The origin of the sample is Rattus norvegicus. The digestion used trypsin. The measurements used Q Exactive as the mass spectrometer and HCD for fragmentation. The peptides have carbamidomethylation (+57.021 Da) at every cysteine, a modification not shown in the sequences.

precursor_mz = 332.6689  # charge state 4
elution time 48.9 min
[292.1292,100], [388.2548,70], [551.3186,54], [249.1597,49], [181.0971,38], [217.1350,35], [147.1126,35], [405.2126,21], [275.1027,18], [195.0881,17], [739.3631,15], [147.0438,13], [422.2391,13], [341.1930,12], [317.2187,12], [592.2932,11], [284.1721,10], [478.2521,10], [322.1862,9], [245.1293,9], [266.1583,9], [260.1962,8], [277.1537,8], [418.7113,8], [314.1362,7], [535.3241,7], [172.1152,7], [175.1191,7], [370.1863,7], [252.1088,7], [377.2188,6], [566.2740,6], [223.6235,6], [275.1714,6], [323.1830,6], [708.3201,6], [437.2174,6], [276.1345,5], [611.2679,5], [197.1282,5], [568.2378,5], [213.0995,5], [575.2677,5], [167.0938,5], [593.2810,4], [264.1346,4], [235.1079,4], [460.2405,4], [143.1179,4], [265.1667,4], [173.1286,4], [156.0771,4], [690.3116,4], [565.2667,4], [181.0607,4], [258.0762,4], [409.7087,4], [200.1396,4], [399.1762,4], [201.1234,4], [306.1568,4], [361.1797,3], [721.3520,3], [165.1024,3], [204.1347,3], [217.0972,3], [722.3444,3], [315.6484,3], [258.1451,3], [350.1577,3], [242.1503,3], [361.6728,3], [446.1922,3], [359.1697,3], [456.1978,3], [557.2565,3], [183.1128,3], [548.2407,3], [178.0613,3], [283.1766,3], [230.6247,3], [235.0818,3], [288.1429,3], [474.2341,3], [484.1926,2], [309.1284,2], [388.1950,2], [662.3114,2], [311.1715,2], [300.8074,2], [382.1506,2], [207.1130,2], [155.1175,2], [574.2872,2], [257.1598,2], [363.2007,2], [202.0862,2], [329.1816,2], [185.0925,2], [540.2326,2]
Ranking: {"YQLSPFNHGHK": "near certain, 99%"}
Modified residues: none; Chemical formula: C61H86N18O16; Monoisotopic mass: 1326.6469 Da; Precursor mass error: -0.3 ppm; Backbone bonds with an ion: 9 of 10; Neutral mass: 1326.646 Da; Order not fixed by the main ion series: Y1-Q2
Annotation: 292.1292 (b2), 147.1126 (y1), 405.2126 (b3), 275.1027 (b2-NH3), 739.3631 (y6), 341.1930 (y3), 592.2932 (y5), 284.1721 (y2), 478.2521 (y4), 418.7113 (y7^2), 370.1863 (y6^2), 377.2188 (a3), 323.1830 (y3-H2O), 575.2677 (y5-NH3), 264.1346 (a2), 460.2405 (y4-H2O), 690.3116 (int. PFNHGH), 399.1762 (int. FNH), 361.6728 (y6-NH3^2), 446.1922 (int. NHGH), 359.1697 (int. PFN), 456.1978 (int. FNHG), 474.2341 (b4-H2O), 309.1284 (int. NHG), 311.1715 (int. QLS-H2O), 574.2872 (y10-NH3^2), 329.1816 (int. QLS)